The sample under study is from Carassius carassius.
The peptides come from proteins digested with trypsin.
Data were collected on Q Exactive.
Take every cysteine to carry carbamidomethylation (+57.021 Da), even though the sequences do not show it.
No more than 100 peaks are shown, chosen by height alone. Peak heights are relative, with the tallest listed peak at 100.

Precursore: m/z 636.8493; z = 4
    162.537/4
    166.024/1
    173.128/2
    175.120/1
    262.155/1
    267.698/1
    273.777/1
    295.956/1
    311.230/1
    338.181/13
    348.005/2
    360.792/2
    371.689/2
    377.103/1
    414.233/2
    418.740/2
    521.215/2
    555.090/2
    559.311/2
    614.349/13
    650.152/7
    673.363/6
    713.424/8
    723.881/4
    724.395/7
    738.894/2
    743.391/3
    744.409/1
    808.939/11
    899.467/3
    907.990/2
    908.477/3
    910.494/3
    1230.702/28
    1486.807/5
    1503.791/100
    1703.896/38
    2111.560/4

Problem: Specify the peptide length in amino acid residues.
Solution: 23 residues long.

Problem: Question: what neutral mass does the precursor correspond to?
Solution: 2543.368 Da, calculated as (m/z − 1.00728) × 4.

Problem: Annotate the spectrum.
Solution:
y1 175.120
y2 338.181
y9^2 559.311
y10 1230.702
y11^2 673.363
y12^2 723.881
y13 1503.791
y14^2 808.939
y15 1703.896
b4 414.233
b6 614.349
b7 713.424
y13-H2O^2 743.391
y16-NH3^2 907.990
b9-H2O 910.494

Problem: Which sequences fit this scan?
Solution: DKAVTVVQSIGTDIIGNLRPEYR
Confidence in the match: 99%

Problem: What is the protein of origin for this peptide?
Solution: Hepatocyte cell adhesion molecule-like isoform X1 (LOC113058431, A0A6P6LBX3, Carassius auratus), residues 74 to 96.